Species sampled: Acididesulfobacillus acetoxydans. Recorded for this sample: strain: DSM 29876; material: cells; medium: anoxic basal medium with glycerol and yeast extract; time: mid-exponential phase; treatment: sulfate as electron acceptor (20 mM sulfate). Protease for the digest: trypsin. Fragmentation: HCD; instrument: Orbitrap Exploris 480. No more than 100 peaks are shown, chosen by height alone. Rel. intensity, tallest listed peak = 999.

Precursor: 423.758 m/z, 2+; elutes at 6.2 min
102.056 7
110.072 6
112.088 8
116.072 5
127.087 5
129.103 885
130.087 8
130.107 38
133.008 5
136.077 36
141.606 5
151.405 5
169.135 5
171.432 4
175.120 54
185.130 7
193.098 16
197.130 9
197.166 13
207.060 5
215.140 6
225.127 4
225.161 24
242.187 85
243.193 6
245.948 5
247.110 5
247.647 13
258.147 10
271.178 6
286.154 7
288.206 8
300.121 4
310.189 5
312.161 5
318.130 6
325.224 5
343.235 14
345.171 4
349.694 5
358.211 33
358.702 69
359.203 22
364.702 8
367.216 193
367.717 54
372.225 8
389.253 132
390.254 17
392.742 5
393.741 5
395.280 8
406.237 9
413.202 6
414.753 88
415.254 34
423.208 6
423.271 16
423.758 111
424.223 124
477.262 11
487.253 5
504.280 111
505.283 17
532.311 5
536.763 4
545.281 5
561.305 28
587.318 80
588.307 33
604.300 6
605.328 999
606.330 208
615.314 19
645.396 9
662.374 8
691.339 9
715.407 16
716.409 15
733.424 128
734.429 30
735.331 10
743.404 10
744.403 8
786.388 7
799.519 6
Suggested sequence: LKTDTLR, 99%
Chemical formula: C36H67N11O12 | Theoretical neutral mass: 845.4971 Da | Backbone bonds with an ion: 6 of 6 | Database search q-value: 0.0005 | Taxon: Acididesulfobacillus acetoxydans | Observed mass: 845.501 Da
Fragment annotation:
* 112.088 = imm(R-NH3)
* 175.120 = y1
* 197.130 = internal TL-H2O
* 215.140 = internal TL
* 225.161 = b2-NH3
* 242.187 = b2
* 243.193 = b2 13C
* 271.178 = y2-NH3
* 288.206 = y2
* 300.121 = internal TDT-H2O
* 318.130 = internal TDT
* 325.224 = b3-H2O
* 343.235 = b3
* 358.211 = y6-H2O²⁺
* 358.702 = y6-NH3²⁺
* 359.203 = y6-NH3²⁺ 13C
* 367.216 = y6²⁺
* 367.717 = y6²⁺ 13C
* 372.225 = y3-NH3
* 389.253 = y3
* 390.254 = y3 13C
* 414.753 = precursor-H2O²⁺
* 415.254 = precursor-H2O²⁺ 13C
* 423.758 = precursor²⁺
* 487.253 = y4-NH3
* 504.280 = y4
* 505.283 = y4 13C
* 587.318 = y5-H2O
* 588.307 = y5-NH3
* 605.328 = y5
* 606.330 = y5 13C
* 715.407 = y6-H2O
* 716.409 = y6-H2O 13C
* 733.424 = y6
* 734.429 = y6 13C